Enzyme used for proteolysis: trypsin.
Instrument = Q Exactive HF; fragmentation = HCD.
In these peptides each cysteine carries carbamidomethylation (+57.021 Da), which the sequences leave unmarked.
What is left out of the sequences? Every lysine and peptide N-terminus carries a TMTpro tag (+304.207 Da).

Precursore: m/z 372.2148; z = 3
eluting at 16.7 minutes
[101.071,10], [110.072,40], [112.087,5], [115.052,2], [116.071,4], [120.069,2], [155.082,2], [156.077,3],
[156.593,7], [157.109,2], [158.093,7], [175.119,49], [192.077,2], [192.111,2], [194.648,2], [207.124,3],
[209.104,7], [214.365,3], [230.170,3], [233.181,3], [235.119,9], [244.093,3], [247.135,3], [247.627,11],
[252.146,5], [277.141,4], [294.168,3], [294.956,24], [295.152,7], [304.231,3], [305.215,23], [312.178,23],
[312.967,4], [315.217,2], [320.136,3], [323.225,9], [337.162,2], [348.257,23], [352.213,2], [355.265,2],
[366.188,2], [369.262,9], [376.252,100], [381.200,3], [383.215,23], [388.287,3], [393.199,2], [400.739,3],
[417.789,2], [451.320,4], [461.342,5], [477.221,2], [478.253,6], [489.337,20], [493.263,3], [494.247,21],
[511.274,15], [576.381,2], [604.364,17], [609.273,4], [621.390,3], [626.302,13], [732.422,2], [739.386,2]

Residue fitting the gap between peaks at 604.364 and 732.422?
Gap 128.058: glutamine (Q), residue mass 128.059.

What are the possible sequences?
AIDQAHR
Estimated confidence: 0.99

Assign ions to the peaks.
376.252 is b1, 175.119 is y1, 110.072 is imm(H), 305.215 is intact tag, 383.215 is y3, 312.178 is y2, 348.257 is a1, 494.247 is y4-NH3, 489.337 is b2, 604.364 is b3, 511.274 is y4, 626.302 is y5, 247.627 is y4-NH3++, 101.071 is imm(Q), 158.093 is y1-NH3, 209.104 is internal-AH, 295.152 is y2-NH3, 156.593 is y2++, 112.087 is imm(R-NH3), 461.342 is a2, 609.273 is y5-NH3, 247.135 is y6+++, 493.263 is y4-H2O, 244.093 is internal-DQ, 294.168 is y2-H2O, 157.109 is y1-H2O, 192.111 is y3++, 739.386 is y6, 732.422 is b4, 366.188 is y3-NH3, 337.162 is internal-QAH